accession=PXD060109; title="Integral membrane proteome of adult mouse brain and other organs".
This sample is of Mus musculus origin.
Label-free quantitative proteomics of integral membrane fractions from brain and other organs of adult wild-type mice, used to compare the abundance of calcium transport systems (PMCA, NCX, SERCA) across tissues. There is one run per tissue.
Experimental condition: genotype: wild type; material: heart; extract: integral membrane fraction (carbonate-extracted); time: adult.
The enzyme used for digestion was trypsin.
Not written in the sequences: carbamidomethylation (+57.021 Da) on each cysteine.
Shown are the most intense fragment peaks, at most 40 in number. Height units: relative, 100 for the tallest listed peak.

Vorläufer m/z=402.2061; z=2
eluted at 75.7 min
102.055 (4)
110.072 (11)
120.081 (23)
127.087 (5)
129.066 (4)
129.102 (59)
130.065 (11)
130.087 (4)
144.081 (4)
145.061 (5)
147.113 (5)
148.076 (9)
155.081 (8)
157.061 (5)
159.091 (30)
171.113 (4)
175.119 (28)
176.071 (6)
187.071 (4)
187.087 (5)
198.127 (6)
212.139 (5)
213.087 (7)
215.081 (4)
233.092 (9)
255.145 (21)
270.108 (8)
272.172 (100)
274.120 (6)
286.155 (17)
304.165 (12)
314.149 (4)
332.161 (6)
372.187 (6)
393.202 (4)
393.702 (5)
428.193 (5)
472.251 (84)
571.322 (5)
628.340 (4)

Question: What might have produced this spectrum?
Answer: [Formyl]-FGVAEPR
Chance of being right: 0.90

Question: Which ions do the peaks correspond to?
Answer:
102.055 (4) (immonium E)
110.072 (11) (unassigned)
120.081 (23) (immonium F)
127.087 (5) (unassigned)
129.066 (4) (unassigned)
129.102 (59) (unassigned)
130.065 (11) (unassigned)
130.087 (4) (unassigned)
144.081 (4) (unassigned)
145.061 (5) (unassigned)
147.113 (5) (unassigned)
148.076 (9) (a1)
155.081 (8) (unassigned)
157.061 (5) (unassigned)
159.091 (30) (unassigned)
171.113 (4) (int VA)
175.119 (28) (y1)
176.071 (6) (b1)
187.071 (4) (unassigned)
187.087 (5) (unassigned)
198.127 (6) (unassigned)
212.139 (5) (unassigned)
213.087 (7) (unassigned)
215.081 (4) (b2-H2O)
233.092 (9) (b2)
255.145 (21) (y2-NH3)
270.108 (8) (unassigned)
272.172 (100) (y2)
274.120 (6) (unassigned)
286.155 (17) (unassigned)
304.165 (12) (a3)
314.149 (4) (b3-H2O)
332.161 (6) (b3)
372.187 (6) (unassigned)
393.202 (4) (p-H2O^2)
393.702 (5) (unassigned)
428.193 (5) (unassigned)
472.251 (84) (y4)
571.322 (5) (y5)
628.340 (4) (y6)

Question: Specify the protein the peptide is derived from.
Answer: Cytochrome c oxidase subunit 6C (Cox6c, Q9CPQ1), residues 40 to 46.

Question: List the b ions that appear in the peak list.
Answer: b1, b2 and b3.